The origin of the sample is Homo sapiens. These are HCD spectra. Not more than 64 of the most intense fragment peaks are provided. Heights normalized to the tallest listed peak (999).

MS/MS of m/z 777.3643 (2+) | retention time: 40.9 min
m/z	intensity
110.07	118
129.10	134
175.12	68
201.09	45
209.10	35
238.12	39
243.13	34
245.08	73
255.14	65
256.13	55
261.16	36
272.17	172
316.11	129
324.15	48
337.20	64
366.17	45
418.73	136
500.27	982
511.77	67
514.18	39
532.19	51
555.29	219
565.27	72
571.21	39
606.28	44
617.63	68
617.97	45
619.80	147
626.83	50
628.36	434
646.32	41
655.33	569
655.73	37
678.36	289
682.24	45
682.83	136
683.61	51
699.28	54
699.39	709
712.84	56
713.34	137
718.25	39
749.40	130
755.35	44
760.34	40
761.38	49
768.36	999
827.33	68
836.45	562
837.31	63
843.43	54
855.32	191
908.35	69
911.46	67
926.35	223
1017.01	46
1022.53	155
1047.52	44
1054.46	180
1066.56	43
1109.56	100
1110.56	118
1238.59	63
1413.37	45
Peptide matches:
1. EDAESWHAKPMPR (99%)
Formula: C67H100N20O21S | Monoisotopic mass: 1552.7093 Da | Mass error: +3.1 ppm | Matched intensity: 77% | Backbone bonds with an ion: 11 of 12 | From protein: Transketolase-like protein 1 (TKTL1, P51854) | Species: Homo sapiens
Annotated peaks: 768.36 [precursor-H2O 2+]; 500.27 [y4]; 699.39 [y6]; 655.33 [y11 2+]; 836.45 [y7]; 628.36 [y5]; 926.35 [b8]; 555.29 [y9 2+]; 855.32 [b7]; 1054.46 [b9]; 272.17 [y2]; 1022.53 [y8]; 619.80 [y10 2+]; 418.73 [y7 2+]; 316.11 [b3]; 1110.56 [y9 13C]; 110.07 [Imm-H]; 1109.56 [y9]; 245.08 [b2]; 908.35 [b8-H2O]; 175.12 [y1]; 511.77 [y8 2+]; 255.14 [y2-NH3]; 337.20 [int. HAK]; 1238.59 [y10]; 837.31 [b7-H2O]; 712.84 [y12 2+]; 532.19 [b5]; 201.09 [int. AE]; 646.32 [y11-H2O 2+]; 514.18 [b5-H2O]; 209.10 [int. HA]